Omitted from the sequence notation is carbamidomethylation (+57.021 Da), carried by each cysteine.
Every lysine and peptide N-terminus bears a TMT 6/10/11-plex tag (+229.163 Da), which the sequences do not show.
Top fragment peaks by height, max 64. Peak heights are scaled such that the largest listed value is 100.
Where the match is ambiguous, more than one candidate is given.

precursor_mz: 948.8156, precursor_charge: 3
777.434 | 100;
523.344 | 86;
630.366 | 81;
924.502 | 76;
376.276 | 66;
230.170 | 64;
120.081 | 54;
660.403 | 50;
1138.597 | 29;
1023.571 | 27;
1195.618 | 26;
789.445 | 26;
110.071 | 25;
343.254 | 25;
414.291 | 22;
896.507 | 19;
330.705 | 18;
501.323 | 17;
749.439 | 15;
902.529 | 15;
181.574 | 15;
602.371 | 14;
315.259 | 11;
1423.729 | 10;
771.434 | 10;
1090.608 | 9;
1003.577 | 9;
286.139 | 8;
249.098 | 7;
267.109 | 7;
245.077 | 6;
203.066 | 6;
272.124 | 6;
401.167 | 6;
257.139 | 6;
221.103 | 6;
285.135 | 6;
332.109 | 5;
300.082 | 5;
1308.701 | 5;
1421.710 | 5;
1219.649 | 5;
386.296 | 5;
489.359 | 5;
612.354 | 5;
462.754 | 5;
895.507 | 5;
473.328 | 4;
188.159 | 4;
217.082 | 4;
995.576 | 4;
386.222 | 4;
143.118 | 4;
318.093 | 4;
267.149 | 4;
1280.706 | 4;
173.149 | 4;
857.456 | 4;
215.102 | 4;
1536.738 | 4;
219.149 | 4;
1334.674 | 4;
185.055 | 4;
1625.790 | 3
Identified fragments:
376.276,y1+
523.344,y2+
660.403,y3+
330.705,y3++
789.445,y4+
902.529,y5+
1003.577,y6+
1090.608,y7+
1219.649,y8+
1334.674,y9+
1421.710,y10+
1536.738,y11+
343.254,b1+
414.291,b2+
501.323,b3+
630.366,b4+
777.434,b5+
924.502,b6+
1023.571,b7+
1138.597,b8+
1195.618,b9+
1308.701,b10+
1423.729,b11+
1625.790,b13+
771.434,y4-H2O+
386.222,y4-H2O++
612.354,b4-H2O+
315.259,a1+
386.296,a2+
473.328,a3+
602.371,a4+
749.439,a5+
896.507,a6+
995.576,a7+
1280.706,a10+
185.055,int DS-H2O
203.066,int DS
215.102,int VD
217.082,int SE
245.077,int DE
249.098,int EH-H2O
257.139,int HF-CO
267.109,int EH
272.124,int VDG
285.135,int HF
286.139,int DGL
300.082,int DSD-H2O
318.093,int DSD
332.109,int SDE
401.167,int DGLD
110.071,immonium H
120.081,immonium F
230.170,tag ion
Peptide call: LASEFFVDGLDSDESTLEHFK - very strong, 99%
PTMs: only the fixed ones
Precursor error: -0.7 ppm
Explained intensity: 95%
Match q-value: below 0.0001
Taxon: Mus musculus

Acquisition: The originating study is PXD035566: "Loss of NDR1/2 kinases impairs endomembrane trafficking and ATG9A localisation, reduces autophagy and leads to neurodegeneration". Species sampled: Mus musculus. Sample conditions: strain: C57BL/6J background; material: hippocampus; time: postnatal day 20; extract: total proteome (phospho-enrichment flow-through), high-pH reversed-phase fraction; tmt mix: 5 control and 5 Ndr1/2 double knockout hippocampi; fraction: high-pH fraction 4. The peptides come from proteins digested with trypsin. Run on Orbitrap Eclipse, fragmented with HCD.